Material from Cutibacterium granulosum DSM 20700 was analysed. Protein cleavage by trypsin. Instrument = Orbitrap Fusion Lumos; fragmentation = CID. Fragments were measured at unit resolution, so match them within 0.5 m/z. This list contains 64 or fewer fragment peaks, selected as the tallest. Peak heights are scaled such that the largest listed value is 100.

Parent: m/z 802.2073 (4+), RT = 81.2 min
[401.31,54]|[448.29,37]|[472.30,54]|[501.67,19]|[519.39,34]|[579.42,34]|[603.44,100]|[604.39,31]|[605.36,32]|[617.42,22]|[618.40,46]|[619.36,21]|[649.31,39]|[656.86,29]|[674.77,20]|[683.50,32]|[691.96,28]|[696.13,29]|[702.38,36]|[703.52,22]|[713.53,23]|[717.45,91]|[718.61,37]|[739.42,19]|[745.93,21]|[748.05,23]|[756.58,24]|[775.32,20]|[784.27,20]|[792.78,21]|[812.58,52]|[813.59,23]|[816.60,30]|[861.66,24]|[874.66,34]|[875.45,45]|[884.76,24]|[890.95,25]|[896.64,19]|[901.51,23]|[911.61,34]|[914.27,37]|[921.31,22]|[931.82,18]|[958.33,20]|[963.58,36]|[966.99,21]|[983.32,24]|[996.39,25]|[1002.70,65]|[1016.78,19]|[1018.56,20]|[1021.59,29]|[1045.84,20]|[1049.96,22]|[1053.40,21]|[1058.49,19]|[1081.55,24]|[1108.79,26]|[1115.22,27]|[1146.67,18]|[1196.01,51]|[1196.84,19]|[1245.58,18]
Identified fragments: 448.29 (y4), 519.39 (y5), 618.40 (y6), 717.45 (y7), 816.60 (y8), 1002.70 (y10), 756.58 (y15²⁺), 890.95 (y17²⁺), 983.32 (y19²⁺), 1018.56 (y20²⁺), 812.58 (y24³⁺), 896.64 (b17²⁺), 1196.01 (b23²⁺), 713.53 (b14²⁺ or y21³⁺), 619.36 (y6 13C), 718.61 (y7 13C)
Best candidate: VPFVVDN[Deamidated]TVPTAALIRPLELGADVVVASLTK
ID confidence: medium
Next best: n/a
Measured neutral mass: 3204.800 Da